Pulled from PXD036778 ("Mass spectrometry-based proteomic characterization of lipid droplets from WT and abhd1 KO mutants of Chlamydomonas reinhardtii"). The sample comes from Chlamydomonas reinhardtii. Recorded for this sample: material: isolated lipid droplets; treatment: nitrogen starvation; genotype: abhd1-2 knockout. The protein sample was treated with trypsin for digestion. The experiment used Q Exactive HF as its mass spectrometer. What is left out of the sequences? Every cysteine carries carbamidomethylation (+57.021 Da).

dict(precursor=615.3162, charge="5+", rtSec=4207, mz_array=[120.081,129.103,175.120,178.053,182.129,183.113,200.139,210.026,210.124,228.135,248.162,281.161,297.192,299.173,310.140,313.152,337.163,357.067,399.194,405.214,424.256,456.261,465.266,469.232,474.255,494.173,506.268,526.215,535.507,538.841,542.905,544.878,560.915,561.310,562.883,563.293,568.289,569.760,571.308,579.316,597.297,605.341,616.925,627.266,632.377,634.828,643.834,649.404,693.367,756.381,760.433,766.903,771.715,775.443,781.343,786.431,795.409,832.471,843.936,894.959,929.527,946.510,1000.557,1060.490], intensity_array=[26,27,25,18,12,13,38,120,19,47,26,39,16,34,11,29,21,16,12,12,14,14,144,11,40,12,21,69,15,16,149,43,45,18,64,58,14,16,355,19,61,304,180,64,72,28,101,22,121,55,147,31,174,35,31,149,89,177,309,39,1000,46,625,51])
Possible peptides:
  VKVSFAQPPDTDTPGFVEENKSKPPETK [90%]
Molecular formula: C137H214N34O46
Backbone bonds with an ion: 12 of 27
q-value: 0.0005
Organism: Chlamydomonas reinhardtii
Ion assignments:
  248.162 y2
  474.255 y4
  571.308 y5
  786.431 y7
  579.316 y10++
  643.834 y11++
  693.367 y12++
  766.903 y13++
  795.409 y14++
  843.936 y15++
  771.715 y21+++
  632.377 b6
  760.433 b7
  129.103 y1-H2O
  506.268 y9-NH3++
  634.828 y11-H2O++
  310.140 int PPD
  405.214 int VSFA
  526.215 int PPDTD
  627.266 int PPDTDT
  120.081 imm. F